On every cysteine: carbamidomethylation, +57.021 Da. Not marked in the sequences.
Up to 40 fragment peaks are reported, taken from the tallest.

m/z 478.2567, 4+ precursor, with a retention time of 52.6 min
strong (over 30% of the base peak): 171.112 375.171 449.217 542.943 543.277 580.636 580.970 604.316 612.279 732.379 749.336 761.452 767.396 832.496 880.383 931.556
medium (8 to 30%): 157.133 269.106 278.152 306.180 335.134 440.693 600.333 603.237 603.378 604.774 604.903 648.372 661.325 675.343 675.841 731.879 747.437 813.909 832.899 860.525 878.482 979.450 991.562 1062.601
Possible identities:
  VAIYK[Methyl]LTGAVMHYGNMK [90%]
Calculated monoisotopic mass: 1908.9954 Da
Mass error: +1.2 ppm
Backbone bonds with an ion: 13 of 16
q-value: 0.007
Protein's organism: Mus musculus
Fragment annotation: 171.112 b2+, 269.106 internal MH, 278.152 y2+, 306.180 internal YK[Methyl], 335.134 internal YGN, 375.171 y6++, 440.693 y7++, 449.217 y4+, 542.943 y14+++, 543.277 y14+++ iso1, 580.636 y15+++, 580.970 y15+++ iso1, 604.316 y16+++, 604.774 y11++, 612.279 y5+, 661.325 y12++, 732.379 y13++, 749.336 y6+, 813.909 y14++, 860.525 b8+, 880.383 y7+, 931.556 b9+, 979.450 y8+

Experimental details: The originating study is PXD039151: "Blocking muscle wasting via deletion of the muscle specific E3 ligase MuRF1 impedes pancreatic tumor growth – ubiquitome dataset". Sample origin: Mus musculus. Tibialis anterior muscles pooled per group (3-6 mice), proteins extracted and trypsin digested, diGly (K-ε-GG) peptides enriched with the PTMScan Ubiquitin Remnant Motif kit, LC-MS/MS on Orbitrap Fusion Lumos. The protease used was trypsin. Instrument: Orbitrap Fusion Lumos (fragmentation by HCD).